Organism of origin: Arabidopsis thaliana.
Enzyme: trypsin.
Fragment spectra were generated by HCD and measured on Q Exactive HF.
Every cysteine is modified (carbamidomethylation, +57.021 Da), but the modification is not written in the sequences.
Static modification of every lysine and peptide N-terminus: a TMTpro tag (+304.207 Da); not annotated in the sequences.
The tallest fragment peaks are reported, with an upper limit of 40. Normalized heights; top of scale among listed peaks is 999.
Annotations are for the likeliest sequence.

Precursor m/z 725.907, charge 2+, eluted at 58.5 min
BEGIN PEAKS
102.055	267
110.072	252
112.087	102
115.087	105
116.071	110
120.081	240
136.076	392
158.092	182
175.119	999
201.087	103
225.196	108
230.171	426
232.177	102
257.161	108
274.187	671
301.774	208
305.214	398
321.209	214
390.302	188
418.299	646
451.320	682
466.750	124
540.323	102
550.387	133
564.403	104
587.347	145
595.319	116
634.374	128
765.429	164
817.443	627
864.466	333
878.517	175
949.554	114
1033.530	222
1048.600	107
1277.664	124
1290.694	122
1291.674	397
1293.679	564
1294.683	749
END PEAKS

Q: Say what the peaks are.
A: [(175.119, "y1"), (274.187, "y2"), (587.347, "y5"), (817.443, "y7"), (418.299, "b1"), (634.374, "b3"), (864.466, "b5"), (158.092, "y1-NH3"), (257.161, "y2-NH3"), (390.302, "a1"), (102.055, "Imm-E"), (112.087, "Imm-R-NH3"), (305.214, "cleaved tag")]

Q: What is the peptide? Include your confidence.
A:
1. LTDTQ[+0.9840]LAEVR (0.98)

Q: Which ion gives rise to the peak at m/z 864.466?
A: The ion b5 accounts for m/z 864.466: the first 5 residues (LTDTQ), charge 1+.

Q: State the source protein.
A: ATP synthase subunit delta, chloroplastic (ATPD, Q9SSS9), residues 149 to 158.

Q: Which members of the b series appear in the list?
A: b1, b3 and b5.